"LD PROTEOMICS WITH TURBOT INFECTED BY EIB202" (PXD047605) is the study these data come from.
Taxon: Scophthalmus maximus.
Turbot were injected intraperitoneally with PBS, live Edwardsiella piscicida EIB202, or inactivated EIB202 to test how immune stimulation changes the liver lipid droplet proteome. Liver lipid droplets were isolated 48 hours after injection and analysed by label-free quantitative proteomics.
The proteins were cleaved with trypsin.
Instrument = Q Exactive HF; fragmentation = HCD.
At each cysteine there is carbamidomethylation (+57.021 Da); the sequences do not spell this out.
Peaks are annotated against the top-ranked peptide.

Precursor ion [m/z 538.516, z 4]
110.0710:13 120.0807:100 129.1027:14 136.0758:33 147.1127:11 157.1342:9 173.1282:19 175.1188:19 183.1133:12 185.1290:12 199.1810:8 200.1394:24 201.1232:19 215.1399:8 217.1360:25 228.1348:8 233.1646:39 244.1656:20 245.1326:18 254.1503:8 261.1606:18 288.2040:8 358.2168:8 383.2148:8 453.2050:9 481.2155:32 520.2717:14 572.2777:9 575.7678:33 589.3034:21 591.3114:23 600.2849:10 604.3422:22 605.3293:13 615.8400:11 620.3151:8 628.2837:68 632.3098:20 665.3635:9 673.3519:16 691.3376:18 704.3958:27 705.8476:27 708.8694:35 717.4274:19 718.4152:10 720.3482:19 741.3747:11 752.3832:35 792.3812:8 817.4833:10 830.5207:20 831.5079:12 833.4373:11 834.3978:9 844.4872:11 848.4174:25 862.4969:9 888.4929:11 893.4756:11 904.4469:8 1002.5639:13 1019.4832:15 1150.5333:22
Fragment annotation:
ion	m/z
y1 +K	147.1127
y2 +P	244.1656
y7	833.4373
y9 +DA	1019.4832
y10 +M	1150.5333
y10^2	575.7678
y11^2 +I	632.3098
y12^2 +F	705.8476
b5	481.2155
b6 +F	628.2837
b7 +I	741.3747
y1-H2O	129.1027
a6	600.2849
immonium H	110.0710
immonium F	120.0807
Top hit: HATGNFIFIMDADLSHHPK
Estimated confidence: 0.98
Close rivals: none
Calculated mass: 2150.0367 Da | Bonds covered: 9 of 18 | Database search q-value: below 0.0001